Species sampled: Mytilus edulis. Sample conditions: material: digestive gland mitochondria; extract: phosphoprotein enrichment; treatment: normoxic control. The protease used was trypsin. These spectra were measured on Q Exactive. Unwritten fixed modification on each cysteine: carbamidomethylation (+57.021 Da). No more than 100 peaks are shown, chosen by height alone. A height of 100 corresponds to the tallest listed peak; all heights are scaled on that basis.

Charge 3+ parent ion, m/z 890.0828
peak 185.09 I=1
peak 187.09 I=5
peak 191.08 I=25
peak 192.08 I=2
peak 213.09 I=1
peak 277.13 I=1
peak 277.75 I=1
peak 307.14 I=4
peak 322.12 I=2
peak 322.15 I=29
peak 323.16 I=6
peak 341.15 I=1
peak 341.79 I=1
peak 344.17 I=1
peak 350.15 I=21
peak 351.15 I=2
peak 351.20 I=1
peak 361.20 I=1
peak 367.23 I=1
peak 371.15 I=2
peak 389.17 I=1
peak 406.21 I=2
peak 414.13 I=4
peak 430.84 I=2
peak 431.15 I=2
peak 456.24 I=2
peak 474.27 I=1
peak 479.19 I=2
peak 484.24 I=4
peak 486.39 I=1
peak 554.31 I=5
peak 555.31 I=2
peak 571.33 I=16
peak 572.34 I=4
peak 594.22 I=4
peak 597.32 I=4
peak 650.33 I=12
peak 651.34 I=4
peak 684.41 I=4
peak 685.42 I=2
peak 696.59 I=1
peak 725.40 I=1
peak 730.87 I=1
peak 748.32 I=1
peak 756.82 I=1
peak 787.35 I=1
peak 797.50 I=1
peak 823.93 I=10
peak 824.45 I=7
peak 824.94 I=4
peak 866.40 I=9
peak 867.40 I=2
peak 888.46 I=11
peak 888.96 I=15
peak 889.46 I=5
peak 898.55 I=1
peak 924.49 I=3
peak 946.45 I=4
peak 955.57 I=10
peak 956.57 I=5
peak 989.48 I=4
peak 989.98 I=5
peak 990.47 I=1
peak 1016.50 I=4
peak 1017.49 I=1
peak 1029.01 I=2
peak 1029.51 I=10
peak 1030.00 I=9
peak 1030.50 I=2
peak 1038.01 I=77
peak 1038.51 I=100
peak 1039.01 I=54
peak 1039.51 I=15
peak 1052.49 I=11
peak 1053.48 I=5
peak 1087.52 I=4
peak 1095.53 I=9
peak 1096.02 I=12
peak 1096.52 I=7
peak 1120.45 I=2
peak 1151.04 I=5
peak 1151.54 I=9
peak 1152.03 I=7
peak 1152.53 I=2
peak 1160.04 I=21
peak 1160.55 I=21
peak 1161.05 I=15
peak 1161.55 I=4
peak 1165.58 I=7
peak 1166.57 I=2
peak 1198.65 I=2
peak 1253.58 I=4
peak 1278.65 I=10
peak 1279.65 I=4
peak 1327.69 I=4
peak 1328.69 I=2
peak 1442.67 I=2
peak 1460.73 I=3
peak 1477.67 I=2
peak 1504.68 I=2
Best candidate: YWEDPSDEYRENEGTLLPLWR
Confidence in the match: confident, 99%
Not ruled out: none
Modifications: none; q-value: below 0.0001; Protein match: DNAI1 (MEDL_55957, A0A8S3UJ48); Position in protein: 316-336; Species: Mytilus edulis; Residues the ladder does not order: Y1-W2, S6-D7, Y9-R10, N12-E13, P18-L19, W20-R21
Interpreted peaks: 1038.51 y17++ iso1, 1038.01 y17++, 1039.01 y17++ iso2, 322.15 a2, 1160.55 y19++ iso1, 350.15 b2, 1160.04 y19++, 571.33 y4, 1039.51 y17++ iso3, 1161.05 y19++ iso2, 888.96 y14++ iso1, 1096.02 y18++ iso1, 888.46 y14++, 823.93 y13++, 955.57 y8, 1029.51 y17-NH3++, 1151.54 y19-NH3++, 1095.53 y18++, 1096.52 y18++ iso2, 323.16 a2 iso1, 1151.04 y19-H2O++, 554.31 y4-NH3, 889.46 y14++ iso2, 989.98 y16++ iso1, 956.57 y8 iso1, 1161.55 y19++ iso3, 684.41 y5, 594.22 b4, 989.48 y16++, 1327.69 y11, 572.34 y4 iso1, 1198.65 y10, 555.31 y4-NH3 iso1, 351.15 b2 iso1, 685.42 y5 iso1, 1328.69 y11 iso1, 431.15 internal WED, 1029.01 y17-H2O++, 479.19 b3, 797.50 y6, 748.32 internal PSDEYR, 344.17 y2-NH3, 898.55 y7, 185.09 internal PS, 213.09 internal DP, 361.20 y2